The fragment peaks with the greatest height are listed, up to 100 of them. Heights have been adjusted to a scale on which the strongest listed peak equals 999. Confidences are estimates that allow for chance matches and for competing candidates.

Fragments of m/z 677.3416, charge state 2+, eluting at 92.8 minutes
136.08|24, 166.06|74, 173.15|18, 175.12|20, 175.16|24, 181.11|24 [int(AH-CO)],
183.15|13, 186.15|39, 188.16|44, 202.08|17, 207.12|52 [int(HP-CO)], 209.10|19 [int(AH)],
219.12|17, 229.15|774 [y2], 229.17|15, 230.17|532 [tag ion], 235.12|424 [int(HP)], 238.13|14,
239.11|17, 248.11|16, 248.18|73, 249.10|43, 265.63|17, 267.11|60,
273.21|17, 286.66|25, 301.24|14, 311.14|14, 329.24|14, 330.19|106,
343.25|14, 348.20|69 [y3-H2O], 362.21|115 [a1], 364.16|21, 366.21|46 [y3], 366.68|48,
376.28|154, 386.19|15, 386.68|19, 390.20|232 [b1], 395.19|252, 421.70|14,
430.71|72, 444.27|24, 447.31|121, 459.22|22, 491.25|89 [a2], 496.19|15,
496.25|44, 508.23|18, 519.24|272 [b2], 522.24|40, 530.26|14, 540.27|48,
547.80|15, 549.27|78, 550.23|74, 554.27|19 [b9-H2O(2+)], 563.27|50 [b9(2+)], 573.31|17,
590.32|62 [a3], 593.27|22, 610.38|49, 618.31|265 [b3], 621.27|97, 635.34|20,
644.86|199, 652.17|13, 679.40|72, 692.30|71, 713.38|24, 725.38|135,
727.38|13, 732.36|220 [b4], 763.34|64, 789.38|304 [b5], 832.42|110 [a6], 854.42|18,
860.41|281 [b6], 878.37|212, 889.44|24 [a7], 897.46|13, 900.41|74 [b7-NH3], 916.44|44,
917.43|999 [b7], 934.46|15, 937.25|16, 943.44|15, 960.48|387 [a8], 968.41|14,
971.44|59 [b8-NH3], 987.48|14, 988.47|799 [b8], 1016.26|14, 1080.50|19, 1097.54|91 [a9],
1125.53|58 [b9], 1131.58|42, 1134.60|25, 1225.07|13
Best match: [TMT6plex]-C[Carbamidomethyl]EVNGAGAHPL
Reliability: almost certain, 99%
Mods: a TMT 6/10/11-plex tag on the N-terminus and carbamidomethylation on C1 | Error: -1.7 ppm | Backbone bonds with an ion: 9 of 10 | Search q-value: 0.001 | Protein: Glutathione peroxidase 1 (GPX1, P07203) | Protein's organism: Homo sapiens | Specificity: one end was not made by the enzyme | Order not fixed by the main ion series: P10-L11

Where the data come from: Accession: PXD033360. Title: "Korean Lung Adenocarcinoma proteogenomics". Sampled organism(s): Homo sapiens. Recorded for this sample: material: lung tissue; clinical group: never-smoker lung adenocarcinoma without EGFR or ALK alteration; extract: tryptic peptides, high-pH reversed-phase fraction, global proteome; fraction: 10. The sample was digested using trypsin. Note that the data were acquired on Q Exactive with HCD fragmentation.